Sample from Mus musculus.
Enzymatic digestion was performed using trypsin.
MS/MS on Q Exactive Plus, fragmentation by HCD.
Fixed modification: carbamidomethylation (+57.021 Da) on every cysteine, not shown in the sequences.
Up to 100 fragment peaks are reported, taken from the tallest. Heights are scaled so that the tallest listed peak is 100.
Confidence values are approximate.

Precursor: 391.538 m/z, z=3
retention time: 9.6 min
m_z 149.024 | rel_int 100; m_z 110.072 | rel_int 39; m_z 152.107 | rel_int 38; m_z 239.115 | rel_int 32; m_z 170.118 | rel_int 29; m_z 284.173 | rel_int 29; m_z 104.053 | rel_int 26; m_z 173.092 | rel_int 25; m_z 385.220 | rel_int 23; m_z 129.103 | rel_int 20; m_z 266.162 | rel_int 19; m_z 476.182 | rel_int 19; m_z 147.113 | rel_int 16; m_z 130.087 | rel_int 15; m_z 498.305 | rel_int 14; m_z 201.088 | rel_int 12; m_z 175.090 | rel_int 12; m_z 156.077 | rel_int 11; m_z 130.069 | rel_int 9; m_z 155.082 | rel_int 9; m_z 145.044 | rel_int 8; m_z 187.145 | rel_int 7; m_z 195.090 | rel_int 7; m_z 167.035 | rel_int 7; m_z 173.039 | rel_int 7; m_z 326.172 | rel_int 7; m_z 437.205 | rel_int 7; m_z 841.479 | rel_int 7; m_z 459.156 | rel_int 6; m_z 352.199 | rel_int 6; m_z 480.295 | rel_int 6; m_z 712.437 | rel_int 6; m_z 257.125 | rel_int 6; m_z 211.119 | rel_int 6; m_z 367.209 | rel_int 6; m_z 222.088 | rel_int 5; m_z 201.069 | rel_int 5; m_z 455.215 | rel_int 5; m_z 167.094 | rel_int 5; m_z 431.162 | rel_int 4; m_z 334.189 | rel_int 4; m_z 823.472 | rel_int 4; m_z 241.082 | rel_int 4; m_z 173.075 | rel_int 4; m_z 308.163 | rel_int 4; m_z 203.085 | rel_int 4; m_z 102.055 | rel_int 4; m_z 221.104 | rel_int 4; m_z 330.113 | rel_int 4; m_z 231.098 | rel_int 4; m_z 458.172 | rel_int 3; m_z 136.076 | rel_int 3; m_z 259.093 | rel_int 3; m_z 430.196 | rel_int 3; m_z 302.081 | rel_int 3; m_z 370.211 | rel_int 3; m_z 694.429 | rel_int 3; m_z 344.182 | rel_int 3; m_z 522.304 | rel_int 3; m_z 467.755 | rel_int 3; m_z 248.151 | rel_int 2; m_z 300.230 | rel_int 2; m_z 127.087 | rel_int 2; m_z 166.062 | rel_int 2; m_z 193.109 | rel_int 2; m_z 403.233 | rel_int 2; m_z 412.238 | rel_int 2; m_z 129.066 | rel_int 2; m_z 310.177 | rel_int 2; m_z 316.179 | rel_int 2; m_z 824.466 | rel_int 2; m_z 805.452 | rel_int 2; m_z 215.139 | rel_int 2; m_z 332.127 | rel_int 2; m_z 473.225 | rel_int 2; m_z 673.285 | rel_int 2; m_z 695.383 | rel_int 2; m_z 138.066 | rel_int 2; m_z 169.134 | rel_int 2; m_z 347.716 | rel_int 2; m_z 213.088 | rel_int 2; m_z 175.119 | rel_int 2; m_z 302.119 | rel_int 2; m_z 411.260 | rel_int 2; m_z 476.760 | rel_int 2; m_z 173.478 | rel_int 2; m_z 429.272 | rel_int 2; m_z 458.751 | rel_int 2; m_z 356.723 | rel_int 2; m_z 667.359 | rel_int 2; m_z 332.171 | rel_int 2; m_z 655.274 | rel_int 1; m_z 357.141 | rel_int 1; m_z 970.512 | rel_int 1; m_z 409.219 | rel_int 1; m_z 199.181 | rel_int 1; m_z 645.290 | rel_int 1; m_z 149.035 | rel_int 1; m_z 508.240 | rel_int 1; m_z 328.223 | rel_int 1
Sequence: MAEEK(hib)LTHK
Match probability: 90%
Other candidates: none
Mods: hydroxyisobutyrylation on K5; Chemical formula: C50H85N13O17S; Share of listed intensity explained: 37%; Bonds covered: 7 of 8; Protein: Stathmin (Stmn1, P54227); Protein positions: 96-104; Organism: Mus musculus
Identified fragments:
- imm E, 102.055
- imm M, 104.053
- imm H, 110.072
- y1-H2O, 129.103
- y1-NH3, 130.087
- y1, 147.113
- a2, 175.090
- b2, 203.085
- y2-H2O, 266.162
- y2, 284.173
- b3, 332.127
- LTH-H2O internal, 334.189
- y5-H2O^2, 347.716
- LTH internal, 352.199
- y5^2, 356.723
- y3-H2O, 367.209
- y3, 385.220
- K(hib)LT-H2O internal, 411.260
- y6-H2O^2, 412.238
- K(hib)LT internal, 429.272
- EEK(hib)-H2O internal, 455.215
- EEK(hib) internal, 473.225
- y7-H2O^2, 476.760
- y4-H2O, 480.295
- y4, 498.305
- y5-H2O, 694.429
- y5, 712.437
- y6-H2O, 823.472
- y6, 841.479